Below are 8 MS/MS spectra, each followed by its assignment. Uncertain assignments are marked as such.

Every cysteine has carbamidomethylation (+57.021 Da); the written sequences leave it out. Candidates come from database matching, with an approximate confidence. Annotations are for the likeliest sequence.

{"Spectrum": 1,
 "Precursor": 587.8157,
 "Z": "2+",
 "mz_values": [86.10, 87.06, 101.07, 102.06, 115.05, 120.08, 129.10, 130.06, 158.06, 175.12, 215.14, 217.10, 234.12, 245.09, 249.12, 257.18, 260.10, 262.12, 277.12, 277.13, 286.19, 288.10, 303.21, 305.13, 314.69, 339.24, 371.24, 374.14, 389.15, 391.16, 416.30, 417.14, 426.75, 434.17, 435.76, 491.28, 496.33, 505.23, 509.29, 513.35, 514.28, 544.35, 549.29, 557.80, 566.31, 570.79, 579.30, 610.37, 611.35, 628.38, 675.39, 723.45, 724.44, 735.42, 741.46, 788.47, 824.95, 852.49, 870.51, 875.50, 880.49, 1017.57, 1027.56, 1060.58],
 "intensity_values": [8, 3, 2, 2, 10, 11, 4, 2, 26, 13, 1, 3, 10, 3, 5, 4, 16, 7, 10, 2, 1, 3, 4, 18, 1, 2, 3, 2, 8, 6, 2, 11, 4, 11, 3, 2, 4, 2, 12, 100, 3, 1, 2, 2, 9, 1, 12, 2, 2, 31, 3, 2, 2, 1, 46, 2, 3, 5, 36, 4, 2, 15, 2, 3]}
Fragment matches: 86.10 (Imm-L/I) | 102.06 (Imm-E) | 120.08 (Imm-F) | 175.12 (y1) | 257.18 (y4^2) | 277.12 (a2) | 286.19 (y2-NH3) | 303.21 (y2) | 314.69 (y5^2) | 339.24 (PIK internal) | 371.24 (y6^2) | 416.30 (y3) | 426.75 (y7-H2O^2) | 435.76 (y7^2) | 496.33 (y4-NH3) | 505.23 (FELD internal) | 509.29 (y8^2) | 513.35 (y4) | 579.30 (prec-NH3^2) | 610.37 (y5-H2O) | 611.35 (y5-NH3) | 628.38 (y5) | 723.45 (y6-H2O) | 724.44 (y6-NH3) | 741.46 (y6) | 852.49 (y7-H2O) | 870.51 (y7) | 1017.57 (y8)
ID: (+42.01)-N(+0.98)FELDPIKR
Match confidence: moderate
Next best: (+42.01)-NFELDPIKR picked at isotope +1 - very weak

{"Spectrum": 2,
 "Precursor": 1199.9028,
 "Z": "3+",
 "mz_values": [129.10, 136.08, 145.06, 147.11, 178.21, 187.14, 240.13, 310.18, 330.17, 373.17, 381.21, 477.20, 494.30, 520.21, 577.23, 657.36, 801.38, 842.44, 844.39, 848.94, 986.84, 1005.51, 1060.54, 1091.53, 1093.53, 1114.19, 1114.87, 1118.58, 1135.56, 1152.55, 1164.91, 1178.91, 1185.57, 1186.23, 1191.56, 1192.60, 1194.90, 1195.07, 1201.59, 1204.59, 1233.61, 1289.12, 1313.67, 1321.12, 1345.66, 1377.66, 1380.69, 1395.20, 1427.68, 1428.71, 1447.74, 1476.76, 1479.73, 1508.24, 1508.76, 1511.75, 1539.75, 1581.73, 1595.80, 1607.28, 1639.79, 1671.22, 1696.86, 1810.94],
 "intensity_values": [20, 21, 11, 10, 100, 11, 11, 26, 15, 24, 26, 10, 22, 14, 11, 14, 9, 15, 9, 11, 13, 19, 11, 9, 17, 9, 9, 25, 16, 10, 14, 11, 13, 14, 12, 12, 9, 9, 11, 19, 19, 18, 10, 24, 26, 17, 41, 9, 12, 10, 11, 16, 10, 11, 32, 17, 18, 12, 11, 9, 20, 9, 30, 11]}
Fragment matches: 129.10 (y1-H2O) | 136.08 (Imm-Y) | 147.11 (y1) | 310.18 (y2) | 381.21 (y3) | 494.30 (y4) | 657.36 (y5) | 842.44 (y7) | 848.94 (y14^2) | 1005.51 (y8) | 1114.19 (y29^3) | 1118.58 (y9) | 1135.56 (y19^2) | 1195.07 (y20-H2O^2) | 1233.61 (y10) | 1289.12 (y22-CH4SO^2) | 1321.12 (y22^2) | 1345.66 (y23-CH4SO^2) | 1377.66 (y23^2) | 1380.69 (y11) | 1539.75 (y27^2) | 1595.80 (y13) | 1696.86 (y14)
ID: (+42.01)-TIDM(+15.99)GPAVISM(+15.99)HSPM(+15.99)EITSKFDLYNAYLAYK picked at isotope +1
Match confidence: very strong
Next best: none close
Formula: C161H246N36O51S3

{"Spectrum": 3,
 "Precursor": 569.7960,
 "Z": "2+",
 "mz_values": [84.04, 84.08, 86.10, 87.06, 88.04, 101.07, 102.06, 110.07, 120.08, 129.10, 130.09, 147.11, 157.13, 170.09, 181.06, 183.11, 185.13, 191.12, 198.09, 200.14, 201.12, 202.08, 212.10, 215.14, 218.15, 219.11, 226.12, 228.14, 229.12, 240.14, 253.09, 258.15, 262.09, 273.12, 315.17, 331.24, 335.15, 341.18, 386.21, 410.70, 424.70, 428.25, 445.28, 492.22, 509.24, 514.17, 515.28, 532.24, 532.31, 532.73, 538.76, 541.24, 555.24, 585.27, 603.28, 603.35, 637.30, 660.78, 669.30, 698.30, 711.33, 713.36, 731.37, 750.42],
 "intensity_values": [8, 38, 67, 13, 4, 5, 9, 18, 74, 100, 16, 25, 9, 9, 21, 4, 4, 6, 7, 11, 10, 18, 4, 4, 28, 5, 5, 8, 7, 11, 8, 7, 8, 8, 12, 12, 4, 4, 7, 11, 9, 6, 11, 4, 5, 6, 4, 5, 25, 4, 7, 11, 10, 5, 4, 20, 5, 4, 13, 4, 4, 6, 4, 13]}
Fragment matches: nothing assigned
ID: no reliable match

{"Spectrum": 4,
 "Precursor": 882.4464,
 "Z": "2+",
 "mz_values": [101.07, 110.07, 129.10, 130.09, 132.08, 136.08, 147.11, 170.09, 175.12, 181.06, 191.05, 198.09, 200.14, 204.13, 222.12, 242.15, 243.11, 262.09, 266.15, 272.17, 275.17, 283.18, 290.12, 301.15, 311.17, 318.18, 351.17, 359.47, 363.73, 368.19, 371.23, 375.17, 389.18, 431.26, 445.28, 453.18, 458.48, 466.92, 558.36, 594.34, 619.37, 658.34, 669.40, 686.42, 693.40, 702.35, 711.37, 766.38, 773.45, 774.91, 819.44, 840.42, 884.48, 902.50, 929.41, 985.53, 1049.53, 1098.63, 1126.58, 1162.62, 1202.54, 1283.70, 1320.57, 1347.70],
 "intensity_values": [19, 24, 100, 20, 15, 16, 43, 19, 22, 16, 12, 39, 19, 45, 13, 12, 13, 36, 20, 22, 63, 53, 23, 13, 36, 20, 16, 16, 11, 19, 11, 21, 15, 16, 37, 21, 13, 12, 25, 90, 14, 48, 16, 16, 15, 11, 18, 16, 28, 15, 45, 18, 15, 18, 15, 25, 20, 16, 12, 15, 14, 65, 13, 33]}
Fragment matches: 101.07 (Imm-Q) | 129.10 (y1-H2O) | 130.09 (y1-NH3) | 147.11 (y1) | 204.13 (y2) | 242.15 (GLA internal) | 275.17 (y3) | 371.23 (y4-NH3) | 389.18 (a3) | 445.28 (y5) | 558.36 (y6) | 669.40 (y7-NH3) | 686.42 (y7) | 773.45 (y8) | 884.48 (y9-H2O) | 902.50 (y9) | 985.53 (y10-CH4SO) | 1049.53 (y10) | 1098.63 (y11-CH4SO) | 1162.62 (y11) | 1283.70 (y13-CH4SO) | 1347.70 (y13)
ID: (+42.01)-M(+15.99)NIGQLM(+15.99)ESQLGLAGK
Match confidence: strong
Next best: none close
Formula: C73H126N20O26S2

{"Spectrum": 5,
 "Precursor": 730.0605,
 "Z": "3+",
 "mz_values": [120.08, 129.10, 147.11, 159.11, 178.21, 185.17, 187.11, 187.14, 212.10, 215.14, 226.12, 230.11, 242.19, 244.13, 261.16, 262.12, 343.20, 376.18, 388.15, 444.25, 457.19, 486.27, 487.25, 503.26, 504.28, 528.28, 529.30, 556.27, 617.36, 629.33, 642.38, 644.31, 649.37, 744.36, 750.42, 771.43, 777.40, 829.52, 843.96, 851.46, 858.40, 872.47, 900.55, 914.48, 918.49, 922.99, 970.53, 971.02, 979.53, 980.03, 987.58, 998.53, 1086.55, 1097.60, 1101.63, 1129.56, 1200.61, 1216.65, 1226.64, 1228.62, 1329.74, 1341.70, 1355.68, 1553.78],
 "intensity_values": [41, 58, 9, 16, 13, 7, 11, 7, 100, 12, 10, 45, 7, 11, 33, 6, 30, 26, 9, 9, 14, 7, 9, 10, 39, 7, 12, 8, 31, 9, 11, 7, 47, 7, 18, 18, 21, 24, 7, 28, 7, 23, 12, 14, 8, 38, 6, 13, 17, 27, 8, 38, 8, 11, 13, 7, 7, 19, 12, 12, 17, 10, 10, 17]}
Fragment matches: nothing assigned
ID: no reliable match

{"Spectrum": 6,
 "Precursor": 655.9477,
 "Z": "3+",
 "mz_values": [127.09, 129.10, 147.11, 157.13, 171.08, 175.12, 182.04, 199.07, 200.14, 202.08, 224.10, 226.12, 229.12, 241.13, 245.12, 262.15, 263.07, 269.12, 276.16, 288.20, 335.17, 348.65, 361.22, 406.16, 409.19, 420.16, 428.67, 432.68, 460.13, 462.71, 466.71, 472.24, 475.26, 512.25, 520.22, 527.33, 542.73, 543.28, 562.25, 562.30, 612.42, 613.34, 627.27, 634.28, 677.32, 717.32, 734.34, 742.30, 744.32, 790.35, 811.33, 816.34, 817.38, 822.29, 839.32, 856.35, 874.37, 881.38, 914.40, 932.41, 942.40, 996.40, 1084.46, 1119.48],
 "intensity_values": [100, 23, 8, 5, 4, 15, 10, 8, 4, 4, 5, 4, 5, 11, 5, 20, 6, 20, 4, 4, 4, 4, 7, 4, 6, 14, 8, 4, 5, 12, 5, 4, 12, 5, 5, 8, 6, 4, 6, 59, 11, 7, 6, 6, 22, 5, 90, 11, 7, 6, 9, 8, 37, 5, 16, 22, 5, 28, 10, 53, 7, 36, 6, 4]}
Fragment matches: nothing assigned
ID: unidentified

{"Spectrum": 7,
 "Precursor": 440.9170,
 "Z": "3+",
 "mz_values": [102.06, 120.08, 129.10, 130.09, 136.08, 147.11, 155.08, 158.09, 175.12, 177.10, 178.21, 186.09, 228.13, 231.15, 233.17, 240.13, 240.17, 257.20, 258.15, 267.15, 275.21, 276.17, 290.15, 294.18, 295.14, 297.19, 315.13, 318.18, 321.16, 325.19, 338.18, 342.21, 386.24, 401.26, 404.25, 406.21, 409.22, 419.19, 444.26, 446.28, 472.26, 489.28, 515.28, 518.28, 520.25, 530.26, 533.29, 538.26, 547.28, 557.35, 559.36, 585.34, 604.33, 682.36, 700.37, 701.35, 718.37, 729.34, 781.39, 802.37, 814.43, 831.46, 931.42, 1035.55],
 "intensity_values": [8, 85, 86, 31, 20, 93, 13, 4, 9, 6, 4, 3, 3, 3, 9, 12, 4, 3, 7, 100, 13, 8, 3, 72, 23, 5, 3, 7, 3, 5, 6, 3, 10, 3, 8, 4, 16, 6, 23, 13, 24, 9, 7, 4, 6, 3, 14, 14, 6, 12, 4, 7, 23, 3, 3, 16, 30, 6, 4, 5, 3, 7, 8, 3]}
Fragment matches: nothing assigned
ID: unassigned

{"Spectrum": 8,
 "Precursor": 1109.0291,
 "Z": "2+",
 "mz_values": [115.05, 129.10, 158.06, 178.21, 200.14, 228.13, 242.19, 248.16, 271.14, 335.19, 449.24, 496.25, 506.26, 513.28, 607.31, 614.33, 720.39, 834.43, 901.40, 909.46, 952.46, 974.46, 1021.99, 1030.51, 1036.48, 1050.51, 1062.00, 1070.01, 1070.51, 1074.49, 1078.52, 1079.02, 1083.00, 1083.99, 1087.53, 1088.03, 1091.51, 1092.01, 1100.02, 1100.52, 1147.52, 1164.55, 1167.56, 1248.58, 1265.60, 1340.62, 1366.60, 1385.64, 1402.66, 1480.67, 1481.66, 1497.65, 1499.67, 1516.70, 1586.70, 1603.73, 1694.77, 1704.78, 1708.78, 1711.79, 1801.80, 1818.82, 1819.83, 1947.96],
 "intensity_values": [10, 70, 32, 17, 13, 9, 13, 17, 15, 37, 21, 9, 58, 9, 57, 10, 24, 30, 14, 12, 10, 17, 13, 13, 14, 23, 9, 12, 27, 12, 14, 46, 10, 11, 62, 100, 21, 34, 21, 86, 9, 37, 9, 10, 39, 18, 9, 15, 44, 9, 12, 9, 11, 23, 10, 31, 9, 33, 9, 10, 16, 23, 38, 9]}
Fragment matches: 129.10 (y1-H2O) | 200.14 (NL-CO internal) | 228.13 (NL internal) | 242.19 (LK internal) | 248.16 (y2) | 335.19 (y3) | 449.24 (y4) | 506.26 (y5) | 513.28 (b4) | 607.31 (y6) | 614.33 (b5) | 720.39 (y7) | 834.43 (y8) | 901.40 (y17-H2O^2) | 952.46 (b8) | 974.46 (y18^2) | 1021.99 (y19-H2O^2) | 1036.48 (b9-NH3) | 1050.51 (y10) | 1100.02 (prec-H2O^2) | 1100.52 (prec-NH3^2) | 1147.52 (y11-NH3) | 1164.55 (y11) | 1167.56 (b10) | 1248.58 (y12-NH3) | 1265.60 (y12) | 1366.60 (b12-NH3) | 1385.64 (y13-NH3) | 1402.66 (y13) | 1497.65 (b13) | 1499.67 (y14-NH3) | 1516.70 (y14) | 1586.70 (y15-NH3) | 1603.73 (y15) | 1694.77 (b15-NH3) | 1704.78 (y16) | 1711.79 (b15) | 1801.80 (y17-H2O) | 1819.83 (y17)
ID: (+42.01)-NLKN(+0.98)TSNHTNSENLTGNSTK
Match confidence: moderate
Next best: (+42.01)-N(+0.98)LKNTSNHTNSENLTGNSTK - very weak

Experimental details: This one is from Borreliella burgdorferi.